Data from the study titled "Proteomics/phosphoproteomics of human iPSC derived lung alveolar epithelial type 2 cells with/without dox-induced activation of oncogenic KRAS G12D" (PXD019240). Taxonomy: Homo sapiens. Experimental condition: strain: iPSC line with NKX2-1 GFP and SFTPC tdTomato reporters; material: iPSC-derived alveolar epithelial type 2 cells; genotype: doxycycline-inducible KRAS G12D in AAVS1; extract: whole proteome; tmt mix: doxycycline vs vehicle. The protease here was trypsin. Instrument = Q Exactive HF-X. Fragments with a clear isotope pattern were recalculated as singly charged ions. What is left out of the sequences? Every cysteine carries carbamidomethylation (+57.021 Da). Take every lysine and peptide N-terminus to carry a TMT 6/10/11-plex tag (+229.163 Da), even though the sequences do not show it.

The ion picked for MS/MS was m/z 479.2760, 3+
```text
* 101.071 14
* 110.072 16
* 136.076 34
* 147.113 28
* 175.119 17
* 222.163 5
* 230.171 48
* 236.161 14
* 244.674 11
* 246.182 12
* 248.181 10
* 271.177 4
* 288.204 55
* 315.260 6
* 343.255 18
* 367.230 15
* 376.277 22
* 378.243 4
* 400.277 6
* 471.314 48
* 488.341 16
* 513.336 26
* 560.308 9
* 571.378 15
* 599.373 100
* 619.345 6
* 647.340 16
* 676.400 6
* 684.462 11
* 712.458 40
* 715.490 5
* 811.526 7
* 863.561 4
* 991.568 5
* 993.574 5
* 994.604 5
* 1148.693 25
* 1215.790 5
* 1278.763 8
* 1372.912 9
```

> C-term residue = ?
K (lysine).

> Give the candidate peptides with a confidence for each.
GLCSIYHK, probability 0.98

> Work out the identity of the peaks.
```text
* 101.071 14 [?]
* 110.072 16 [Imm-H]
* 136.076 34 [Imm-Y]
* 147.113 28 [?]
* 175.119 17 [?]
* 222.163 5 [?]
* 230.171 48 [whole tag]
* 236.161 14 [?]
* 244.674 11 [?]
* 246.182 12 [?]
* 248.181 10 [?]
* 271.177 4 [?]
* 288.204 55 [?]
* 315.260 6 [?]
* 343.255 18 [?]
* 367.230 15 [?]
* 376.277 22 [y1]
* 378.243 4 [?]
* 400.277 6 [b2]
* 471.314 48 [?]
* 488.341 16 [?]
* 513.336 26 [y2]
* 560.308 9 [b3]
* 571.378 15 [?]
* 599.373 100 [?]
* 619.345 6 [a4]
* 647.340 16 [b4]
* 676.400 6 [y3]
* 684.462 11 [?]
* 712.458 40 [?]
* 715.490 5 [?]
* 811.526 7 [?]
* 863.561 4 [?]
* 991.568 5 [?]
* 993.574 5 [?]
* 994.604 5 [?]
* 1148.693 25 [?]
* 1215.790 5 [?]
* 1278.763 8 [?]
* 1372.912 9 [?]
```

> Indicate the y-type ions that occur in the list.
y1, y2 and y3.

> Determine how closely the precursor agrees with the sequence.
The m/z should be 479.2759 in theory, so the error is +0.2 ppm.

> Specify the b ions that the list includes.
b2, b3 and b4.

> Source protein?
DNA mismatch repair protein Msh3 (MSH3, P20585), residues 624 to 631.